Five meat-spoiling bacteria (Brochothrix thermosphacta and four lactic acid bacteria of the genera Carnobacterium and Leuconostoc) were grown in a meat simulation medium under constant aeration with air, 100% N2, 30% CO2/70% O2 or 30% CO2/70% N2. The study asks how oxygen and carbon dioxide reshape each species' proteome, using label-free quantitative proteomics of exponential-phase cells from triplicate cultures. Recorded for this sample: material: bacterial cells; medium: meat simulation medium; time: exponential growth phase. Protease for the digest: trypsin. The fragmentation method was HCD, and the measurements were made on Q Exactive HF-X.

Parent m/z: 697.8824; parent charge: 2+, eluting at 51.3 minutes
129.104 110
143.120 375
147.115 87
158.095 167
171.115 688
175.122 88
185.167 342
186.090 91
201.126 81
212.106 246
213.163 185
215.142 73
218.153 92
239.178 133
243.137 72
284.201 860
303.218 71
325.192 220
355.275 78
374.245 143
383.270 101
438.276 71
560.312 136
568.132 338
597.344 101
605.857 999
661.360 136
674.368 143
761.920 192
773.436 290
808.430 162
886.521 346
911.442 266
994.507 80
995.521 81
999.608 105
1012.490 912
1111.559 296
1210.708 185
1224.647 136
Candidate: AVLVTCFTGEGVAK
Probability: 99%
Mods: none
Chemical formula: C62H103N15O19S
Calculated monoisotopic mass: 1393.7275 Da
Error: +16.3 ppm
Cleavages seen: 10 of 13
Residues the ladder does not order: A1-V2, G9-E10, G11-V12
Ions assigned:
ion	m/z
y1-H2O	129.10
a2	143.12
y1	147.12
b2	171.12
internal VL-CO	185.17
y2-NH3	201.13
internal VL	213.16
y2	218.15
b3	284.20
a4	355.28
y4	374.25
b4	383.27
y6	560.31
y7	661.36
y8	808.43
y9	911.44
y10	1012.49
y11	1111.56
y12	1224.65